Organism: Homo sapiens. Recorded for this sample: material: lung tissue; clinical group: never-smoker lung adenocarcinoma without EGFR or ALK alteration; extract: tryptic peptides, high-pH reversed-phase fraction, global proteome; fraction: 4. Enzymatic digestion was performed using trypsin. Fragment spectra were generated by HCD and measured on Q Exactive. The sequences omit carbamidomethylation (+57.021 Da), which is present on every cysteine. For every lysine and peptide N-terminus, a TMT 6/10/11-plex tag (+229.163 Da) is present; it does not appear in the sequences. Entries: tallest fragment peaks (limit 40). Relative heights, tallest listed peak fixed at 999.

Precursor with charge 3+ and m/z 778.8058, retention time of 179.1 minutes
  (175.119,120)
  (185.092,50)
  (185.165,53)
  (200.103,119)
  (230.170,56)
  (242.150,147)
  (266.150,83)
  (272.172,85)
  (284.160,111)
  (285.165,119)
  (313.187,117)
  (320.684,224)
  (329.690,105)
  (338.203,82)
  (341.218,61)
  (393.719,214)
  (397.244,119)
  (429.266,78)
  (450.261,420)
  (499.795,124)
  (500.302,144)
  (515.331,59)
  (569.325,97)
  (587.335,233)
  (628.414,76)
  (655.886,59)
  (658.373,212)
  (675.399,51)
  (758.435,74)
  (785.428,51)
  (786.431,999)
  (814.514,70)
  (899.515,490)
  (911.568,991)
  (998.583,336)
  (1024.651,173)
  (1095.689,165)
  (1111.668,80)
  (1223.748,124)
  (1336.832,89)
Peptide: AQASAQLVIQALPSVLINIR
Chance of being right: 99%
PTMs: only the fixed ones; Molecular formula: C102[13C]4H185N28[15N]O29; Calculated mass: 2333.3998 Da; Matched intensity: 78%; Backbone bonds with an ion: 15 of 19; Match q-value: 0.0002; Protein match: Basement membrane-specific heparan sulfate proteoglycan core protein (HSPG2, P98160); Position in protein: 3475-3494; Order taken from the database: A1-Q2, S14-V15, I17-I19
What each peak is: 175.119: y1 | 515.331: y4 | 628.414: y5 | 814.514: y7 | 911.568: y8 | 1024.651: y9 | 1095.689: y10 | 1223.748: y11 | 1336.832: y12 | 429.266: b2 | 500.302: b3 | 587.335: b4 | 658.373: b5 | 786.431: b6 | 899.515: b7 | 998.583: b8 | 1111.668: b9 | 569.325: b4-H2O | 758.435: a6 | 185.092: int. PS | 200.103: int. QA | 242.150: int. QL | 266.150: int. PSV-H2O | 284.160: int. PSV | 313.187: int. AQL | 341.218: int. QLV | 397.244: int. LPSV | 230.170: tag ion